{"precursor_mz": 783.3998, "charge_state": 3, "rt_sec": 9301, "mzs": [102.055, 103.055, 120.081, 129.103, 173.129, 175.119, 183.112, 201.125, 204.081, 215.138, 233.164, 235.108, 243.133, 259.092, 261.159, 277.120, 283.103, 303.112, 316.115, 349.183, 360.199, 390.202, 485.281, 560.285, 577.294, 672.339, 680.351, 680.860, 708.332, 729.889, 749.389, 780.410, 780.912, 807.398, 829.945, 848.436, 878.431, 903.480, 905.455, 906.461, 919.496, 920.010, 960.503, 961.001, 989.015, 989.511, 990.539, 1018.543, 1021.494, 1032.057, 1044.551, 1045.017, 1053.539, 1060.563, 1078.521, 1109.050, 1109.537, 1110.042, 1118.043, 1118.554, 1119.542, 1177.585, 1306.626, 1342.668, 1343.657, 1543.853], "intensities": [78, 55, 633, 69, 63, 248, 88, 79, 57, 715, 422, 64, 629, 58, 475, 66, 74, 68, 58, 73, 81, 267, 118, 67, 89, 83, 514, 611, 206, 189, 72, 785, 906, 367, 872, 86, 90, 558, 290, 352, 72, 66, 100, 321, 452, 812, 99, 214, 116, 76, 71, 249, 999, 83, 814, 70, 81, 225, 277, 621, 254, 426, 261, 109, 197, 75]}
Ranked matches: {"IEEGNFVTVPLRDEFLENAR": "firm, 99%"}
Mods: none
Calculated mass: 2347.1808 Da
Bond coverage: 13 of 19
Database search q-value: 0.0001
Order not shown by the fragments: P10-D13, F15-E17, N18-A19
Peak assignments:
102.055 → imm. E
120.081 → imm. F
173.129 → internal-VT-CO
175.119 → y_1
183.112 → internal-VT-H2O
201.125 → internal-VT
215.138 → a_2
233.164 → internal-FL-CO
243.133 → b_2
259.092 → internal-EE
261.159 → internal-FL
277.120 → internal-EF
316.115 → internal-EEG
360.199 → y_3
390.202 → internal-EFL
680.351 → y_11^2
729.889 → y_12^2
749.389 → y_6
780.410 → y_13^2
780.912 → y_13^2 13C
829.945 → y_14^2
878.431 → y_7
903.480 → y_15^2
960.503 → y_16^2
989.015 → y_17^2
989.511 → y_17^2 13C
1045.017 → y_18-NH3^2
1053.539 → y_18^2
1078.521 → b_19-H2O^2
1109.050 → y_19-H2O^2
1109.537 → y_19-NH3^2
1118.043 → y_19^2
1118.554 → y_19^2 13C
1342.668 → y_11-NH3

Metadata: The protease here was trypsin. The mass spectrometer used for acquisition was Q Exactive.